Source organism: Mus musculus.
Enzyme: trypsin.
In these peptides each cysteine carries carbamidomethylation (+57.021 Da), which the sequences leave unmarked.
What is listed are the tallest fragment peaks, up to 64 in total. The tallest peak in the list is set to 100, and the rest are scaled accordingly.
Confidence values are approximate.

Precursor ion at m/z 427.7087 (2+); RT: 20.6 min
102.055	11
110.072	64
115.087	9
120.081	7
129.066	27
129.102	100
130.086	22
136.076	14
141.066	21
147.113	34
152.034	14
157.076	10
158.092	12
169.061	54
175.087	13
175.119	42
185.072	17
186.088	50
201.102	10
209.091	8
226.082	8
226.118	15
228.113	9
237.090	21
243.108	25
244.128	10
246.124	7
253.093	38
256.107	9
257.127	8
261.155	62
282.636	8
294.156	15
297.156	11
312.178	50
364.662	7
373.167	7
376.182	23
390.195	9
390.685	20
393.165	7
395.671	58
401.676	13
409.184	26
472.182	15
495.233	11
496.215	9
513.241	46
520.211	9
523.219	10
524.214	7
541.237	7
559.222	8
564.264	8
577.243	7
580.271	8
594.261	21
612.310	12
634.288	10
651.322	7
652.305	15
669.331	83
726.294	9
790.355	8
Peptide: GQGVHDNK, probability 0.99
Mods: none
Precursor error: -1.6 ppm
Cleavages seen: 6 of 7
Measured neutral mass: 853.403 Da
Peak labels:
y1-H2O+	129.102
y6+	669.331
imm H	110.072
y2+	261.155
b2-NH3+	169.061
b2+	186.088
y4+	513.241
internal HD	253.093
y1+	147.113
internal GVHD	409.184
b3+	243.108
y3+	376.182
y1-NH3+	130.086
b6+	594.261
y7-NH3++	390.685
internal GVH	294.156
y6-NH3+	652.305
a2+	158.092
y5+	612.310
y4-H2O+	495.233
y2-NH3+	244.128
y7-H2O++	390.195
y4-NH3+	496.215
y4++	257.127
b3-NH3+	226.082
y6-H2O+	651.322